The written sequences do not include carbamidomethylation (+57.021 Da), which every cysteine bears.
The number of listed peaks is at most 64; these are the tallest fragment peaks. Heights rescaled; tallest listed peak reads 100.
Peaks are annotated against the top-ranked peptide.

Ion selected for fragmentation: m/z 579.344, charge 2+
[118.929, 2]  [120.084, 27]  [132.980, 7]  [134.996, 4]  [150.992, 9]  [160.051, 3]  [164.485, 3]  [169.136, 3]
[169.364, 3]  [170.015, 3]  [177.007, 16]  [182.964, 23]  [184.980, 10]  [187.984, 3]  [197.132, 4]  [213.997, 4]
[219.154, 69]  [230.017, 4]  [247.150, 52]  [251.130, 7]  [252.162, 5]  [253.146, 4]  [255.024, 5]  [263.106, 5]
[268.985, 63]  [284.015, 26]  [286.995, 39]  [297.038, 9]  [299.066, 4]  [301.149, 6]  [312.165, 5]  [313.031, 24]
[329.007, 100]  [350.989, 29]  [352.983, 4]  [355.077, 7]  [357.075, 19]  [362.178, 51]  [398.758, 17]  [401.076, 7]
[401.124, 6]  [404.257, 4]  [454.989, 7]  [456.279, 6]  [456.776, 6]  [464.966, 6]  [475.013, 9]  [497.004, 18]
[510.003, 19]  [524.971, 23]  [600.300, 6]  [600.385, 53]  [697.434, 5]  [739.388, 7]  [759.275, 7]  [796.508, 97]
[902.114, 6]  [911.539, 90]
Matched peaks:
911.539,y7+
362.178,b3+
120.084,imm. F
456.776,y7++ M+1
456.279,y7++
Proposed peptide: VFDVPIRRR [medium]

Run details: The sample comes from Homo sapiens. The sample was digested using trypsin. Method used for fragmentation: HCD.